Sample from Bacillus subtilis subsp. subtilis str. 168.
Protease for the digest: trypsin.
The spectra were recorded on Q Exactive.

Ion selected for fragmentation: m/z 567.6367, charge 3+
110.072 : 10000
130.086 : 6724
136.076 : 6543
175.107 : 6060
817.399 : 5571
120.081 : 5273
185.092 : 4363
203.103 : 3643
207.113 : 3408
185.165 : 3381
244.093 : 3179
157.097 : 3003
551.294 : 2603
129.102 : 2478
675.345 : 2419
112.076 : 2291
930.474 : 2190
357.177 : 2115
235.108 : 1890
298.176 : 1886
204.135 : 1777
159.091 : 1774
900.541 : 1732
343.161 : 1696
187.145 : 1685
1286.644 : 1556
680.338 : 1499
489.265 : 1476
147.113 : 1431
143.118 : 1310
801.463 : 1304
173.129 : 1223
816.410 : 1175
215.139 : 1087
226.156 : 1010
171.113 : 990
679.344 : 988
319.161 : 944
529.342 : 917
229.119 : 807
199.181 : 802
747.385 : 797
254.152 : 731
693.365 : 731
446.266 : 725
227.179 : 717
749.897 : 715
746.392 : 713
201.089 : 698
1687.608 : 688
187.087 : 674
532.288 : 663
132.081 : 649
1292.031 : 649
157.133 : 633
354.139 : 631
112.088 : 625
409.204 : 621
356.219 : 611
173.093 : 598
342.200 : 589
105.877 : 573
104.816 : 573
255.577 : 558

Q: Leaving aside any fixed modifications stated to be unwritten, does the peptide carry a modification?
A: Yes, the peptide has deamidation on Q10.

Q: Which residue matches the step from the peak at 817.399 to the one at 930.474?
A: Gap of 113.075 observed, consistent with residue mass 113.084 for leucine or isoleucine (L/I).

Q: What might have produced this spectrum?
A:
1. TTLVDQLLHQ[Deamidated]AGTFR (confidence 99%)

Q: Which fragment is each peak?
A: Imm-H 110.072 | Imm-R-17 112.088 | Imm-F 120.081 | a2 175.107 | b2-18 185.092 | b2 203.103 | b3-18 298.176 | int VDQ 343.161 | int DQL 357.177 | y7(2+) 409.204 | y5 551.294 | y6 680.338 | y12(2+) 693.365 | y13(2+) 749.897 | y7 817.399 | y8 930.474 | y11 1286.644

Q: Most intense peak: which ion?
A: The annotation at m/z 110.072 is Imm-H, which stands for the immonium ion of histidine.